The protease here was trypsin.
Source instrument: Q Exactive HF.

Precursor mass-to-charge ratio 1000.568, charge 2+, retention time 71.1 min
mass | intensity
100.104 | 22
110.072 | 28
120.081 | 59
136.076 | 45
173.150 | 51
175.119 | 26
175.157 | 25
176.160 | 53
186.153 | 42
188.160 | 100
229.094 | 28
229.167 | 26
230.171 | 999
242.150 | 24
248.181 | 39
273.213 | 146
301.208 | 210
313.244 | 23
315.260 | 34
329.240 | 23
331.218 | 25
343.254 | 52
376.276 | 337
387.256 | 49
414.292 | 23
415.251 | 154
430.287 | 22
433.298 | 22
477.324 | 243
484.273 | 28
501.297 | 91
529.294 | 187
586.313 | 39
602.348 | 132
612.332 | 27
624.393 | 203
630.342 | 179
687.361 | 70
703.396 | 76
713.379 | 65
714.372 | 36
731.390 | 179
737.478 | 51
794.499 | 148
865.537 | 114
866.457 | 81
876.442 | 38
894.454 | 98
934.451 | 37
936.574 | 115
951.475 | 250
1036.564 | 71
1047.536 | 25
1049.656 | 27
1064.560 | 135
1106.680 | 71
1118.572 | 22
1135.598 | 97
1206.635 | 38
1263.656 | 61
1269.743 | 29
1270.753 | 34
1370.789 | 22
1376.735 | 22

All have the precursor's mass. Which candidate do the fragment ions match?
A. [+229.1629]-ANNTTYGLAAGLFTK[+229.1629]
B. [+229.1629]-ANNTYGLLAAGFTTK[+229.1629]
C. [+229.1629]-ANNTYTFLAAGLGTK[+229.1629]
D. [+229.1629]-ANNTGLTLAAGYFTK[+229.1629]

It is A, [+229.1629]-ANNTTYGLAAGLFTK[+229.1629]. Number of matched b and y ions: 23 for A, 7 for B, 9 for C and 10 for D.

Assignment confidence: 99%
Peak identities:
120.08  immonium F
136.08  immonium Y
229.09  internal NN
230.17  cleaved tag
242.15  internal GLA
273.21  a(1)
301.21  b(1)
376.28  y(1)
387.26  a(2)
415.25  b(2)
477.32  y(2)
501.30  a(3)
529.29  b(3)
602.35  a(4)
612.33  b(4)-H2O
624.39  y(3)
630.34  b(4)
703.40  a(5)
713.38  b(5)-H2O
731.39  b(5)
737.48  y(4)
794.50  y(5)
865.54  y(6)
866.46  a(6)
876.44  b(6)-H2O
894.45  b(6)
934.45  b(7)-NH3
936.57  y(7)
951.48  b(7)
1036.56  a(8)
1047.54  b(8)-NH3
1049.66  y(8)
1064.56  b(8)
1106.68  y(9)
1118.57  b(9)-NH3
1135.60  b(9)
1206.64  b(10)
1263.66  b(11)
1269.74  y(10)
1270.75  y(10) M+1
1370.79  y(11)
1376.74  b(12)